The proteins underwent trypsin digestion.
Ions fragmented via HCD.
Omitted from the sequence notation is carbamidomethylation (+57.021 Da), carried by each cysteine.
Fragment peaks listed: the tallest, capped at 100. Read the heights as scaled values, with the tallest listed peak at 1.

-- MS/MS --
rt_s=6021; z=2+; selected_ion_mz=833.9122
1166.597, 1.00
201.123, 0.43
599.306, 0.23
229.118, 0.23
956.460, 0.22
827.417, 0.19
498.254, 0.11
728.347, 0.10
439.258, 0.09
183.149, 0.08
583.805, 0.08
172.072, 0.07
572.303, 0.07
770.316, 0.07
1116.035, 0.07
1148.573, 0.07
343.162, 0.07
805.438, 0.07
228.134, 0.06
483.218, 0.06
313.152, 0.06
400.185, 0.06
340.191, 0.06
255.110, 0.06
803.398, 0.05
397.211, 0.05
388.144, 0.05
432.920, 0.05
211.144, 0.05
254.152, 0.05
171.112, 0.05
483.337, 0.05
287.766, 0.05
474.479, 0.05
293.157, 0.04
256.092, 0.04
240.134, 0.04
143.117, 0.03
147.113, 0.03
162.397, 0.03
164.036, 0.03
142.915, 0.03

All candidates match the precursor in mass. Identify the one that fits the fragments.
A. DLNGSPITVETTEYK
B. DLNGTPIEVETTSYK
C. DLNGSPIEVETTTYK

Option B.

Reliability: confident
Peak identities: 147.113 = y1, 172.072 = internal-NG, 183.149 = internal-PI-CO, 201.123 = a2, 211.144 = internal-PI, 228.134 = internal-LN, 229.118 = b2, 343.162 = b3, 397.211 = y3, 400.185 = b4, 439.258 = internal-PIEV, 483.218 = b5-H2O, 498.254 = y4, 583.805 = y10++, 599.306 = y5, 728.347 = y6, 827.417 = y7, 956.460 = y8, 1166.597 = y10